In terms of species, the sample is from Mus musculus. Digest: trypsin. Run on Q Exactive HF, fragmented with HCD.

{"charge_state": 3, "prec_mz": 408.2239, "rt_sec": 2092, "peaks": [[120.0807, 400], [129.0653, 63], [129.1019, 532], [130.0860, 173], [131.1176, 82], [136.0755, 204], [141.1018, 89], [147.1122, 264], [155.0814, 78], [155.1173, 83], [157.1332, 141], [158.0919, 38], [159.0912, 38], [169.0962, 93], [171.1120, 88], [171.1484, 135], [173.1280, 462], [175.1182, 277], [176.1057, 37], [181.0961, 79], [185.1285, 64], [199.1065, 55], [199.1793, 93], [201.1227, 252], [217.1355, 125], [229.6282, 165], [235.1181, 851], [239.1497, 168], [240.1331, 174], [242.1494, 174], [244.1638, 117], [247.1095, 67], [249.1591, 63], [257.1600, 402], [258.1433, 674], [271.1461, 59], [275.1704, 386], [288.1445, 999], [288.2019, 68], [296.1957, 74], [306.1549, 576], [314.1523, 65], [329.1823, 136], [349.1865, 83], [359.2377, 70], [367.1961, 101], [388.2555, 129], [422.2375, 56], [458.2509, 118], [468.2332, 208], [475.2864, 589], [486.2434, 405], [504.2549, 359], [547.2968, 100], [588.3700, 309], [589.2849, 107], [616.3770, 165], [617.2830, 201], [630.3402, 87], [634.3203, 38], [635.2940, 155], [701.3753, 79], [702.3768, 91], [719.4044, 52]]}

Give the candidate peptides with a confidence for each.
HPAPTMLSIQK
Probability correct: 0.99

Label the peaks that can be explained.
b3-H2O = 288.1445; b2 = 235.1181; y2-NH3 = 258.1433; y4 = 475.2864; b3 = 306.1549; y1-H2O = 129.1019; int LS-CO = 173.1280; b5-H2O = 486.2434; y2-H2O = 257.1600; y2 = 275.1704; b5 = 504.2549; y5 = 588.3700; y1 = 147.1122; int LS = 201.1227; b6-H2O = 617.2830; int IQ = 242.1494; y1-NH3 = 130.0860; b6 = 635.2940; int SIQ = 329.1823; y3 = 388.2555; int PAPT = 367.1961; int PA = 169.0962; y6-NH3 = 702.3768; int PA-CO = 141.1018; int PT-CO = 171.1120; int PT-H2O = 181.0961; int PT = 199.1065; y6 = 719.4044